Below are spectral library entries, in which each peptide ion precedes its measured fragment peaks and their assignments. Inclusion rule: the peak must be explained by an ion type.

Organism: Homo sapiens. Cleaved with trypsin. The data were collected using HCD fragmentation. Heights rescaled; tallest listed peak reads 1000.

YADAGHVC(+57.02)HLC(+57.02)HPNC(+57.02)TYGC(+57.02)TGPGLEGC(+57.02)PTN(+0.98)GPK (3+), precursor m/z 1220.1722
155.082:54 = internal GP
226.155:53 = y2-H2O
244.165:199 = y2
301.187:1000 = y3
372.134:42 = internal PNC(+57.02)
416.215:251 = y4
596.303:40 = y6-H2O
614.314:427 = y6
686.326:58 = a7
714.315:213 = b7
774.333:48 = y7
831.365:198 = y8
874.347:104 = b8
938.868:51 = b16-NH3^2+
960.393:180 = y9
1011.410:126 = b9
1028.924:106 = b17^2+
1057.434:40 = b18^2+
1119.458:118 = y21^2+
1124.481:143 = b10
1130.523:60 = y11
1137.451:42 = b19^2+
1214.497:129 = parent-NH3^3+
1227.563:254 = y12
1284.563:316 = y13
1385.632:144 = y14
1421.595:395 = b12
1473.089:54 = y26^2+
1523.102:50 = b27^2+
1602.692:53 = y16
1671.166:53 = b30-NH3^2+
1679.692:88 = b30^2+
Confidence: 99%

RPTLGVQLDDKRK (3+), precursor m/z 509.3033
129.103:198 = y1-H2O
215.141:83 = internal TL
216.160:150 = y3^2+
237.136:663 = b2-NH3
273.674:148 = y4^2+
303.216:216 = y2
312.698:126 = b6^2+
376.726:75 = b7^2+
387.731:106 = y6^2+
431.312:433 = y3
442.755:101 = y7-H2O^2+
443.249:175 = y7-NH3^2+
468.297:80 = b4
503.299:240 = parent-H2O^3+
503.630:474 = parent-NH3^3+
525.319:1000 = b5
546.341:217 = y4
596.394:276 = a6
624.388:774 = b6
661.369:534 = y5
752.448:507 = b7
774.450:537 = y6
885.491:144 = y7-NH3
902.514:170 = y7
980.559:87 = b9
1095.597:99 = b10
Confidence: 99%

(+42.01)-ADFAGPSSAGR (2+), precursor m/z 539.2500
120.081:542 = immonium F
175.119:91 = y1
229.081:136 = b2
235.107:105 = internal DF-CO
263.103:40 = internal DF
287.650:44 = y6^2+
348.155:166 = a3
376.150:260 = b3
390.211:40 = y4
447.184:80 = b4
477.242:31 = y5
574.292:391 = y6
613.306:31 = y7-H2O
631.315:1000 = y7
702.352:597 = y8
849.417:34 = y9
Confidence: 99%

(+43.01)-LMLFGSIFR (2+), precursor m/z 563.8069
120.081:232 = immonium F
129.103:326 = a1
157.098:420 = b1
158.093:39 = y1-NH3
173.129:37 = internal SI-CO
175.120:203 = y1
201.124:34 = internal SI
217.138:172 = internal ML-CO
233.166:86 = internal LF-CO
240.135:35 = internal GSI-H2O
245.132:101 = internal ML
258.145:33 = internal GSI
260.143:77 = a2
261.160:40 = internal LF
288.138:533 = b2
292.129:31 = internal FGS
305.161:102 = y2-NH3
322.188:79 = y2
401.224:131 = b3
522.305:75 = y4
561.313:30 = y5-H2O
579.326:655 = y5
709.372:52 = y6-NH3
726.395:1000 = y6
839.479:485 = y7
970.521:236 = y8
Confidence: 99%